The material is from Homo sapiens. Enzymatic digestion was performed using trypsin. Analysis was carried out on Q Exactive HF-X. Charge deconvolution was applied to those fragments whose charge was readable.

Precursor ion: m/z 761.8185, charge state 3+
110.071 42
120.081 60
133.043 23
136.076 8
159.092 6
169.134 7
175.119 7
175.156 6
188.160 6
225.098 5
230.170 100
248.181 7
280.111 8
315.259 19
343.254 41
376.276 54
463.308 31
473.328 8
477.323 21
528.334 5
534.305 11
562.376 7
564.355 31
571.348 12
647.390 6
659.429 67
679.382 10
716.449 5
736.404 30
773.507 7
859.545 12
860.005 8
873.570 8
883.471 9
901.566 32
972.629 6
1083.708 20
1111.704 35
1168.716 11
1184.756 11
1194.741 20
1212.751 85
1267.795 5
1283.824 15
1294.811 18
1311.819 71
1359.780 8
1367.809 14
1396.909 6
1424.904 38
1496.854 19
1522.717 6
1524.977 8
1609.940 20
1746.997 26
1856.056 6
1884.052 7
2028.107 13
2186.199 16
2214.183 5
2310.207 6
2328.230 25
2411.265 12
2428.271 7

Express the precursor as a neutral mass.
Multiplying (m/z − 1.00728) by 3 gives a neutral mass of 2282.434 Da.

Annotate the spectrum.
376.28,y1
463.31,y2
562.38,y3
659.43,y4
859.55,y6
972.63,y7
773.51,b2
901.57,b3
1111.70,b5
1212.75,b6
1311.82,b7
1424.90,b8
1194.74,b6-H2O
873.57,a3
1083.71,a5
1184.76,a6
1283.82,a7
1396.91,a8
159.09,imm. W
230.17,intact tag

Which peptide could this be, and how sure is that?
  (tmt)-WK(tmt)QPLTVIVTPVSK(tmt) | high, 99%

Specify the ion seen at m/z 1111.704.
The ion observed at m/z 1111.704 is b5. It represents the first 5 residues (WKQPL), charge 1+.